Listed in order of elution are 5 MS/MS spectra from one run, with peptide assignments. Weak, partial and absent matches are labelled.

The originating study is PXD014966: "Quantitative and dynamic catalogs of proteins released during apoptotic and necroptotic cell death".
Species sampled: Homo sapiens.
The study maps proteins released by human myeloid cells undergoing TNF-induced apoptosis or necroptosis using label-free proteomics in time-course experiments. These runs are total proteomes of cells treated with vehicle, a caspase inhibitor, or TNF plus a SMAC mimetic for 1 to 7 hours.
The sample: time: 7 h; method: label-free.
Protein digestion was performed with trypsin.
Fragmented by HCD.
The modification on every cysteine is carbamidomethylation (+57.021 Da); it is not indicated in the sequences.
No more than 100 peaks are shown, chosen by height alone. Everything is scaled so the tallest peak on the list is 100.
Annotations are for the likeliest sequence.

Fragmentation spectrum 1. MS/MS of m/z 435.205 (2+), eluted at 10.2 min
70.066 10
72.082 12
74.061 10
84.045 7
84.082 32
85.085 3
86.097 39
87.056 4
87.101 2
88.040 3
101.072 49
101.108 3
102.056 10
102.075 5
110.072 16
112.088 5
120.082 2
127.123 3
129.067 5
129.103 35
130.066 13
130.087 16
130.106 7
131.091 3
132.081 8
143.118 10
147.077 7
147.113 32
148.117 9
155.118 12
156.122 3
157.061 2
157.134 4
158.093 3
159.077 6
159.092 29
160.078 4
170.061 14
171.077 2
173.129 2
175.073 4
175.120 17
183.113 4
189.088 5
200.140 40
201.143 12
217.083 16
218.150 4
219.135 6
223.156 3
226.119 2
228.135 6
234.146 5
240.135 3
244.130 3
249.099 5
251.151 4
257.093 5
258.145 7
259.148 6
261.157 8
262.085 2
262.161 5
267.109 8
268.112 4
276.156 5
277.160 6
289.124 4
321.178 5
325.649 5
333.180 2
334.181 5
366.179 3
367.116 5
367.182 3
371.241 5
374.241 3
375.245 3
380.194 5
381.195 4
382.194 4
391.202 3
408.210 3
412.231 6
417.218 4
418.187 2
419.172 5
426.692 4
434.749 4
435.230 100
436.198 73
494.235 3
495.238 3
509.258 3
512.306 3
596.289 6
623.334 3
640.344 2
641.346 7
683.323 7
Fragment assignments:
- 147.11: y1 +K
- 234.15: y2 +S
- 321.18: y3 +S
- 408.21: y4 +S
- 509.26: y5 +T
- 596.29: y6 +S
- 683.32: y7 +S
- 129.10: y1-H2O
- 130.09: y1-NH3
- 426.69: parent-NH3^2
- 74.06: imm. T
- 84.08: imm. K-NH3
- 101.11: imm. K
- 159.09: imm. W
- 85.09: imm. K-NH3 iso1
- 130.11: y1-H2O iso1
- 131.09: y1-NH3 iso1
- 148.12: y1 iso1
Suggested sequence: WSSTSSSK
Certainty: confident, 98%
Chemical formula: C36H56N10O15; From protein: Double-strand break repair protein MRE11 (MRE11, P49959); Neutral mass: 868.395 Da; Residues whose order the peaks leave open: none

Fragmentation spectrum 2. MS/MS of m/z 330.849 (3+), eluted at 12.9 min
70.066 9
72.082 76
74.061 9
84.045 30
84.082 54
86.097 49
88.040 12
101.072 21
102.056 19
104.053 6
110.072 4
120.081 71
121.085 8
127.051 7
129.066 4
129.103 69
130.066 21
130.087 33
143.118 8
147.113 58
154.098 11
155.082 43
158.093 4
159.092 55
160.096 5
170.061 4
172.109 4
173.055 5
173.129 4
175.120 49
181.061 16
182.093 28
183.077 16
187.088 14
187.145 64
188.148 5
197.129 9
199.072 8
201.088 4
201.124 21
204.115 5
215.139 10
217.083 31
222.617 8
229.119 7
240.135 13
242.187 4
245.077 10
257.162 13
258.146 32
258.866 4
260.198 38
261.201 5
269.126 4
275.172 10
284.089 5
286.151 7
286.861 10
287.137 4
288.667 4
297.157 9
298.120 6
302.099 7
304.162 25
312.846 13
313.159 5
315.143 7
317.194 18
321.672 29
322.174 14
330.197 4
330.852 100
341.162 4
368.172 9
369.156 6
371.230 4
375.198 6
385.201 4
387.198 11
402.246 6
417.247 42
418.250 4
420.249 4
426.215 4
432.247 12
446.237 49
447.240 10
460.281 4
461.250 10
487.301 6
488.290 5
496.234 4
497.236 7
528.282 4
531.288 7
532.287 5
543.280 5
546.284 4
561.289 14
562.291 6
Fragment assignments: nothing assigned
Suggested sequence: no reliable match
Neutral mass: 989.525 Da

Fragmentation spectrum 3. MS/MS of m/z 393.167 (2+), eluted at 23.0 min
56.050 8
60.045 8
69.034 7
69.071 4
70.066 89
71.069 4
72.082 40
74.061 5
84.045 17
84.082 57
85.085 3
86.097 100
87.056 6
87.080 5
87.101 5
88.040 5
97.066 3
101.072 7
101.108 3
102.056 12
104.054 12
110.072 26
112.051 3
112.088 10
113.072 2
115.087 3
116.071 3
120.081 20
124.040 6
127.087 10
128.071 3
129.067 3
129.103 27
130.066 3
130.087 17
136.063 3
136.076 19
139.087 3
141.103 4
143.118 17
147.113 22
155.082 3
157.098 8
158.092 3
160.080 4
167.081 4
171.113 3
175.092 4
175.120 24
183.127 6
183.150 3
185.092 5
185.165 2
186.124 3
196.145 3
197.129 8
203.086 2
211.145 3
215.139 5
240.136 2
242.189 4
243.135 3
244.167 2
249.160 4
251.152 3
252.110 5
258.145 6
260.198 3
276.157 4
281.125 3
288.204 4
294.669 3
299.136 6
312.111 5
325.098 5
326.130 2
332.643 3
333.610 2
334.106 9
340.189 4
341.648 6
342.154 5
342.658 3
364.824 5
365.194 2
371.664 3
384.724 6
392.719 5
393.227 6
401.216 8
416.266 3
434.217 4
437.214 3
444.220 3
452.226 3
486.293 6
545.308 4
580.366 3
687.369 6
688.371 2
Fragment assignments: nothing assigned
Suggested sequence: no peptide assigned
Neutral mass: 784.319 Da

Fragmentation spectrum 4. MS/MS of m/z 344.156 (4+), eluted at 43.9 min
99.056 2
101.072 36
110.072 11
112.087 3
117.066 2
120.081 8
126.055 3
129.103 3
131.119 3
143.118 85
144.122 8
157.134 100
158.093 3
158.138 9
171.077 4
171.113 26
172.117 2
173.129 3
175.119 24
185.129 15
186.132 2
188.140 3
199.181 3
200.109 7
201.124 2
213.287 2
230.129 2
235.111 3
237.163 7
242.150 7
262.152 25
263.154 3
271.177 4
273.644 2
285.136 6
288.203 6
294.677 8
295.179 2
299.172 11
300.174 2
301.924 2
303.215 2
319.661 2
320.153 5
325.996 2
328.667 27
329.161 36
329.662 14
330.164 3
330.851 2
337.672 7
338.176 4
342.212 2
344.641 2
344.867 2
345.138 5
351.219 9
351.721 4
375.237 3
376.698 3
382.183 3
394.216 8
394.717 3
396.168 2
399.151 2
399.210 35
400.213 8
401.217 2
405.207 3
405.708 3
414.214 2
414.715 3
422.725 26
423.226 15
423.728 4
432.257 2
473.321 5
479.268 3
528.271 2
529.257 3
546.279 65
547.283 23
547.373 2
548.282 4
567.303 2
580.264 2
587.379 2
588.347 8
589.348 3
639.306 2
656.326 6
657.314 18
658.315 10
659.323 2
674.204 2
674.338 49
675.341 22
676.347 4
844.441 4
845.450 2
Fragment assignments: nothing assigned
Suggested sequence: unassigned
Neutral mass: 1372.595 Da
Seems to contain ions of: ALGLQFHSR, 3+, precursor 343.53. Ions: y1 175.12, b2 185.13, b3 242.15, y2 262.15, y3 399.21, y4 546.28, y5 674.34, y7 844.44

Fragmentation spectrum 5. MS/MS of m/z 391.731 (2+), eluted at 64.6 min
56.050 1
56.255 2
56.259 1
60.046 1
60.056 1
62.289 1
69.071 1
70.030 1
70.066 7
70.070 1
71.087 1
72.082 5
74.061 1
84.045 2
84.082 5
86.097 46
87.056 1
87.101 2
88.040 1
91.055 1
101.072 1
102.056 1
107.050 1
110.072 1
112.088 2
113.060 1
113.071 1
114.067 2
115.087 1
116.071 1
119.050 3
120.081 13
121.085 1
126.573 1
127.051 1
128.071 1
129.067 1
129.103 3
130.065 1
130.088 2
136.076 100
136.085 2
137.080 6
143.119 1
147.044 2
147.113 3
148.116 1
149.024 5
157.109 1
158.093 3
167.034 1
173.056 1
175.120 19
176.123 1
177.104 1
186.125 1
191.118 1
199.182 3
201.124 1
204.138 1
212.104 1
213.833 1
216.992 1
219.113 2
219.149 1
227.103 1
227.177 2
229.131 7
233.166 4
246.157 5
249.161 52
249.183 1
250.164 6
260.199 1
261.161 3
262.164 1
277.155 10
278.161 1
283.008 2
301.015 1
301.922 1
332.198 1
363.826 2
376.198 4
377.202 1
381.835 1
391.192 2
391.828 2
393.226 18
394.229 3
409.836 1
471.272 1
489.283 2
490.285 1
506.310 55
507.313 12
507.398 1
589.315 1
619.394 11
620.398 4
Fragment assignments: nothing assigned
Suggested sequence: none found
Neutral mass: 781.447 Da